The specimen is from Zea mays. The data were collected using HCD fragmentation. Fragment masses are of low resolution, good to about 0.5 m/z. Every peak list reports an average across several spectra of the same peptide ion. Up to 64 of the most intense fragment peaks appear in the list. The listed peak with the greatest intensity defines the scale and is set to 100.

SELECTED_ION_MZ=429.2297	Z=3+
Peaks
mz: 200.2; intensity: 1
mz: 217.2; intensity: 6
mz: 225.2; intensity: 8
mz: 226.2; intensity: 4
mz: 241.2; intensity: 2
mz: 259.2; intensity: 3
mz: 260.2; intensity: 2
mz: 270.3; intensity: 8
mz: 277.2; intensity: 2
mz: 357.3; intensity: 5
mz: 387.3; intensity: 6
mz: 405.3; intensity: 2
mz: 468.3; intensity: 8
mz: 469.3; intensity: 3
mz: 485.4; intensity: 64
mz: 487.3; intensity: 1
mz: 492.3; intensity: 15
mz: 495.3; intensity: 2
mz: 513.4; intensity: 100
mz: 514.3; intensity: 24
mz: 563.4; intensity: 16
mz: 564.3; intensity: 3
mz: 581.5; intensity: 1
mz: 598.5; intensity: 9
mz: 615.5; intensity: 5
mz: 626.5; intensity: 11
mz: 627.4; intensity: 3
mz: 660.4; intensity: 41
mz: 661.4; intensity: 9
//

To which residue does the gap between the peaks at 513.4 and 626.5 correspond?
Taking the difference yields 113.1, in agreement with leucine or isoleucine (L/I), residue mass 113.1.

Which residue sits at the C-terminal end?
Lysine, K.

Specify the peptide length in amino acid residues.
Length: 11 residues.

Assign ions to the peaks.
- y2-NH3, 259.2
- b2, 270.3
- y3, 405.3
- a4, 485.4
- y4, 492.3
- b4, 513.4
- b4 M+1, 514.3
- y5, 563.4
- y5 M+1, 564.3
- a5, 598.5
- b5, 626.5
- b5 M+1, 627.4
- y6, 660.4
- y6 M+1, 661.4

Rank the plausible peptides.
1) RINELPASEEK [99%]